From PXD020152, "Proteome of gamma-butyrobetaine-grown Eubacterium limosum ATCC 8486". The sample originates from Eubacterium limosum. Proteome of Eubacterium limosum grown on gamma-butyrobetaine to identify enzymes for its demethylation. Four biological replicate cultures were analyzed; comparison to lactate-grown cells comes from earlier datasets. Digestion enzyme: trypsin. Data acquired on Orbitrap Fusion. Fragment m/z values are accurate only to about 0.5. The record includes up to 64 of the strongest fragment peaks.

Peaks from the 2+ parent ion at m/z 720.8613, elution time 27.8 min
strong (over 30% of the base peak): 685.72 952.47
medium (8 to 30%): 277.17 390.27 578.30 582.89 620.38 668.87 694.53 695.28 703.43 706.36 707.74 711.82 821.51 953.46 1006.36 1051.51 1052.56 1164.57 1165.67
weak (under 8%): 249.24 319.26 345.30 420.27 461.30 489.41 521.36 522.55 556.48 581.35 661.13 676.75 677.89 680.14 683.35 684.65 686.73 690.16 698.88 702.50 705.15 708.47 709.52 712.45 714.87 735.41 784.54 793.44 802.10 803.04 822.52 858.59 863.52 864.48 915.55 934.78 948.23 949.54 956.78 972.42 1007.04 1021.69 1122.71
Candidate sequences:
1. YILVMDQGTTGSR (firm, 99%)
Monoisotopic mass: 1439.7079 Da
Backbone bonds with an ion: 9 of 12
Neutral mass: 1439.708 Da
Matched peaks:
249.24  a2
277.17  b2
319.26  y3
390.27  b3
420.27  y4
461.30  a4
489.41  b4
521.36  y5
578.30  y6
582.89  y11++
620.38  b5
706.36  y7
711.82  precursor-H2O++
735.41  b6
821.51  y8
822.52  y8 M+1
863.52  b7
864.48  b7 M+1
952.47  y9
953.46  y9 M+1
1051.51  y10
1052.56  y10 M+1
1122.71  b10
1164.57  y11
1165.67  y11 M+1